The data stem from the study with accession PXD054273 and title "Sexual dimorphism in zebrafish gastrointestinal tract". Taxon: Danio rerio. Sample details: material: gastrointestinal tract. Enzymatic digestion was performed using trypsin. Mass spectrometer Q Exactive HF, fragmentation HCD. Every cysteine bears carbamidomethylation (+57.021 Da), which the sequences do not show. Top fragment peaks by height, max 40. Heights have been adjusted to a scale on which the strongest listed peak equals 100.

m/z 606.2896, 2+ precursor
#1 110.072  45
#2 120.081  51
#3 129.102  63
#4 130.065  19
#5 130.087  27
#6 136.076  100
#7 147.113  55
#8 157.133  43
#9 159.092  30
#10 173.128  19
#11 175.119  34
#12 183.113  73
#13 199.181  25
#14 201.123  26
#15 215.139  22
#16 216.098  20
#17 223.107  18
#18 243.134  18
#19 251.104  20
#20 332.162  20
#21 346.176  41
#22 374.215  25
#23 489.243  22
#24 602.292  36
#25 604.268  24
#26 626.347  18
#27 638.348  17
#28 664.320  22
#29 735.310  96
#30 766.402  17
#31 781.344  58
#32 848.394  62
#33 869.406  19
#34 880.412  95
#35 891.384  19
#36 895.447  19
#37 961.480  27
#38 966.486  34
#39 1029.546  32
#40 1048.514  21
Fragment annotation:
- 175.119: y_1
- 374.215: y_4
- 489.243: y_5
- 604.268: y_6
- 735.310: y_7
- 848.394: y_8
- 961.480: y_9
- 1048.514: y_10
- 251.104: b_2
- 346.176: b_3-H2O
- 223.107: a_2
- 136.076: imm(Y)
Candidate: YSIIMDN(deam)GAAR
Confidence: 0.99
Modifications: deamidation on N7; Formula: C51H82N14O18S; Calculated monoisotopic mass: 1210.5652 Da; Precursor mass error: -0.5 ppm; Explained intensity: 34%; Bonds covered: 8 of 10; Precursor neutral mass: 1210.565 Da; Stretches of unproven order: G8-A10